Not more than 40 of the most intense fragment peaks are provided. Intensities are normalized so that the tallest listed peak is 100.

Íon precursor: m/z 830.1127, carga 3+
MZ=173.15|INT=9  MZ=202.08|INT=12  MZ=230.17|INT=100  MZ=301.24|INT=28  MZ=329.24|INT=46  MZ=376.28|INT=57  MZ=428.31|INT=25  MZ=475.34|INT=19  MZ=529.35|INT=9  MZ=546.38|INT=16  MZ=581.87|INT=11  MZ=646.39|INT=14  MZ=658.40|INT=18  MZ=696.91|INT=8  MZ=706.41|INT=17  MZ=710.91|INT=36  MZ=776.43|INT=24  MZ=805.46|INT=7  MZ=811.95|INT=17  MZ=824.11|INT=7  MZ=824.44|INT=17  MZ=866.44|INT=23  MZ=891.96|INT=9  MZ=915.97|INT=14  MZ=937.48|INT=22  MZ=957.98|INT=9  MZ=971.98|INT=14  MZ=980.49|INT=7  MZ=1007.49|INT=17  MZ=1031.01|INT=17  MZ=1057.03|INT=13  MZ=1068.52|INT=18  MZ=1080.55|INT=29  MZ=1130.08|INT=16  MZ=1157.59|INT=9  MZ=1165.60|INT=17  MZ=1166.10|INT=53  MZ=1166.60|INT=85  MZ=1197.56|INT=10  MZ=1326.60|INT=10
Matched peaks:
230.17,tag ion
301.24,a1
329.24,b1
376.28,y1
428.31,b2
475.34,y2
529.35,b3
546.38,y3
581.87,b6^2+
646.39,b7^2+
658.40,b4
706.41,y4
710.91,b8^2+
776.43,b9^2+
805.46,b5
811.95,b10^2+
824.11,prec-H2O^3+
824.44,prec-NH3^3+
866.44,y5
891.96,b11^2+
915.97,y11^2+
937.48,y6
971.98,b12^2+
980.49,y12^2+
1007.49,b13^2+
1031.01,y13^2+
1057.03,b14^2+
1068.52,y7
1080.55,y14^2+
1197.56,y8
1326.60,y9
Proposed peptide: [TMT6plex]-VVTEFK[TMT6plex]EEMAC[Carbamidomethyl]C[Carbamidomethyl]AVK[TMT6plex], 99%
Calculated monoisotopic mass: 2487.3144 Da
Intensity explained: 75%
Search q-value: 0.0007
Measured neutral mass: 2487.316 Da
Stretches of unproven order: none

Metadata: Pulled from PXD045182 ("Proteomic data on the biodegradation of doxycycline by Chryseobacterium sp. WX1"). Sample from Chryseobacterium sp. P567. Protease: trypsin. Fragmentation was carried out by HCD, with Orbitrap Exploris 480 as the instrument.